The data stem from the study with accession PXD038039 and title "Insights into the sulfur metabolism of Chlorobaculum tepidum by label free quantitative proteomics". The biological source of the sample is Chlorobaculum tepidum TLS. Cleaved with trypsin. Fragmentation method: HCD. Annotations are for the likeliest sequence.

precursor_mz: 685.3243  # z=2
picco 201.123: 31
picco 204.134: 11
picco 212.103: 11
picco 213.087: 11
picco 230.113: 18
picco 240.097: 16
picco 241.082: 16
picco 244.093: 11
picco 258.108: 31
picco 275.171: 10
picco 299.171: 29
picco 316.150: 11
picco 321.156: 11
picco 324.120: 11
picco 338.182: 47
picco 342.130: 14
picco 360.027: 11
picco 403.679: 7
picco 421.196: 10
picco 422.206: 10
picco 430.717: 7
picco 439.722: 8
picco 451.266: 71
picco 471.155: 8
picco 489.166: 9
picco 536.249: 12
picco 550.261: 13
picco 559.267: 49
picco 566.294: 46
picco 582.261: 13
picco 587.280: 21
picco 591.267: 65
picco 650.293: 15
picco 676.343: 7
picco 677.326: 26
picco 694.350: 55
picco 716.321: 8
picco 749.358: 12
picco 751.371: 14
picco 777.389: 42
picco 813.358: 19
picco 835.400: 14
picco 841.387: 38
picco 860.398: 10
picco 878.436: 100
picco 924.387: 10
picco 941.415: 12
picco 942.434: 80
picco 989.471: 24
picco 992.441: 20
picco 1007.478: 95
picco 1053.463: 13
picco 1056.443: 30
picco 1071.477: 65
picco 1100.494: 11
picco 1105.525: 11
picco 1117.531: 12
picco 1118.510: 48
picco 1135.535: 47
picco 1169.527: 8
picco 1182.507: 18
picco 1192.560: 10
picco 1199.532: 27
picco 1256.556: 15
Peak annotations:
204.134,y2
275.171,y3
422.206,y4
536.249,y5
650.293,y6
813.358,y7
941.415,y8
1056.443,y9
1169.527,y10
1256.556,y11
201.123,b2
749.358,y7-CH4SO
924.387,y8-NH3
992.441,y9-CH4SO
1105.525,y10-CH4SO
1192.560,y11-CH4SO
Potential peptides: {"ISLDQYNNM[Oxidation]AGK": "fairly high, 90%"}
Mods: oxidation on M9 | Molecular formula: C57H92N16O21S | Theoretical neutral mass: 1368.6344 Da | Bond coverage: 10 of 11 | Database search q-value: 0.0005 | Source protein: PSP1 C-terminal domain-containing protein (CT0968, Q8KDS6) | Location: 316-327 | Protein's organism: Chlorobaculum tepidum | Neutral mass: 1368.634 Da
Apparently also in the isolation window: GIQETM[Oxidation]QDLYR [z=2] - b3 299.171, y2 338.182, y3 451.266, y4 566.294, y5 694.350, y6 841.387, y7 942.434, y8 1071.477, y9 1199.532